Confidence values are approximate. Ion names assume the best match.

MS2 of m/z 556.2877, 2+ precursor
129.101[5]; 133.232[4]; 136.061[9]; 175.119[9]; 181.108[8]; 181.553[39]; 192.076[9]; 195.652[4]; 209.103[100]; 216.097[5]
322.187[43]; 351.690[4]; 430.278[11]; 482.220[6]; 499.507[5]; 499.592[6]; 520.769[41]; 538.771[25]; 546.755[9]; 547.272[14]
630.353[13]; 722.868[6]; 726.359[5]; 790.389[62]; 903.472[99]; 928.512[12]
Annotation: y1 = 175.119; a2 = 181.108; b2 = 209.103; b3 = 322.187; y4 = 430.278; b4 = 482.220; y9 2+ = 520.769; y6 = 630.353; y7 = 790.389; y8 = 903.472
Possible peptides:
1. AHLC[Carbamidomethyl]AEAALR (prob. 0.99)
Calculated monoisotopic mass: 1110.5604 Da | Precursor error: +0.4 ppm | Backbone bonds with an ion: 6 of 9 | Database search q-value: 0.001 | Protein's organism: Mus musculus | Neutral mass: 1110.561 Da | Cleavage: one end was not made by the enzyme

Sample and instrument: The specimen is from Mus musculus. Immortalized mouse bone-marrow-derived macrophages were stimulated with hexa-acylated Kdo2-lipid A or tetra-acylated lipid IVa extracellularly, by transfection, or by Pam3CSK4 priming followed by transfection (non-canonical inflammasome stimulation), and profiled by label-free proteomics. These runs are a pilot comparing acyloxyacyl hydrolase (AOAH) knockout and wild-type macrophages under double stimulation with Kdo2-lipid A. Sample conditions: strain: immortalized bone-marrow-derived macrophages (iBMDM); material: cells; genotype: AOAH knockout; treatment: Pam3CSK4 priming then transfected Kdo2-lipid A (double stimulation); time: 6 h priming then 24 h transfection. enzyme=trypsin. Spectra from LTQ Orbitrap Elite, fragmentation method HCD.